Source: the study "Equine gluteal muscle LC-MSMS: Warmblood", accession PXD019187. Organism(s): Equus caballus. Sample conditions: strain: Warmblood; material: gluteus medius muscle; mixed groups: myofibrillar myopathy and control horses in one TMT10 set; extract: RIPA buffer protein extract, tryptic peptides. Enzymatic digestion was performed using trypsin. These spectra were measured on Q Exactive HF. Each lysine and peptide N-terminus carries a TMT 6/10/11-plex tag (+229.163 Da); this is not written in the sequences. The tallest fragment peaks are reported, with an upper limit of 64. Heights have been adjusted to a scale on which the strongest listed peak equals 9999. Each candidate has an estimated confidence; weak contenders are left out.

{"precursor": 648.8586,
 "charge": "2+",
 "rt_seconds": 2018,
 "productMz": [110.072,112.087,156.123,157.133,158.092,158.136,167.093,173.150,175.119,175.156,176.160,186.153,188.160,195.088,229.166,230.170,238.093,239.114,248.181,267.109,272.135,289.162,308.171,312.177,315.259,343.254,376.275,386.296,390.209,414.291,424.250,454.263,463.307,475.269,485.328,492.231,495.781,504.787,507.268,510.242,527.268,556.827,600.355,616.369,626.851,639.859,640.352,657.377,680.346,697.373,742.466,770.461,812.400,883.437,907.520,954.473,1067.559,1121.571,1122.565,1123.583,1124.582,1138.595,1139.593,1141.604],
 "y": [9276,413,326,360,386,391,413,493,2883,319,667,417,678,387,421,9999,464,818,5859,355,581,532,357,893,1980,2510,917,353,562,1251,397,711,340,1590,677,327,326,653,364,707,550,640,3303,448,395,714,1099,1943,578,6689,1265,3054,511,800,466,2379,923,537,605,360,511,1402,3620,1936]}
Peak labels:
230.170,whole tag
110.072,imm. H
697.373,y6+
600.355,b4+
770.461,b6+
175.119,y1+
343.254,b1+
954.473,y9+
315.259,a1+
657.377,b5+
742.466,a6+
414.291,b2+
640.352,y5+
239.114,int HT
883.437,y8+
639.859,precursor-H2O++
454.263,b7++
510.242,y4-NH3+
485.328,b3+
504.787,b8++
272.135,y2-NH3+
680.346,y6-NH3+
390.209,y3+
527.268,y4+
289.162,y2+
812.400,y7+
907.520,b7+
112.087,imm. R-NH3
158.092,y1-NH3+
308.171,int GLH
386.296,a2+
495.781,b8-H2O++
Candidates:
1) LAADGLHTNR [near certain]
PTMs: only the fixed ones
Molecular formula: C52[13C]4H94N17[15N]O17
Explained intensity: 68%
Bonds covered: 9 of 9
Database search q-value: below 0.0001
Observed mass: 1295.703 Da
Order not fixed by the main ion series: none